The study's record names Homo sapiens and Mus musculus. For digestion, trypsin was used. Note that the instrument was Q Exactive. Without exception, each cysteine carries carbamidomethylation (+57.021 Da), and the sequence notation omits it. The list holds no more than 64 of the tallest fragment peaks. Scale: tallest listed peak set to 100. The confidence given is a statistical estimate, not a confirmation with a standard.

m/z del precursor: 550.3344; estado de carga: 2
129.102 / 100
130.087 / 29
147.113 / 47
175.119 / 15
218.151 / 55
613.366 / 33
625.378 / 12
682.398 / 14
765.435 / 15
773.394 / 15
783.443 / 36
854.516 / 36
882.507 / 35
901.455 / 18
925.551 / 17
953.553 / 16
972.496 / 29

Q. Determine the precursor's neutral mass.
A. Neutral mass = 2 × (m/z − 1.00728) = 1098.654 Da.

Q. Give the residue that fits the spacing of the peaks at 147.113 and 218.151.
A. The difference is 71.038, which corresponds to alanine (A), residue mass 71.037.

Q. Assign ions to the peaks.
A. y(1) 147.113; y(2) 218.151; b(5) 625.378; b(6) 682.398; b(7) 783.443; b(8) 882.507; b(9) 953.553; y(1)-H2O 129.102; y(1)-NH3 130.087; y(9)-H2O 925.551; b(7)-H2O 765.435; a(8) 854.516

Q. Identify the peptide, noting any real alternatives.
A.
1) RLQQVGTVAK (confidence 99%)

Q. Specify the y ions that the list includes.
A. y1 and y2.

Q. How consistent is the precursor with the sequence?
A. The m/z calculates to 550.3327, so the error is +3.0 ppm.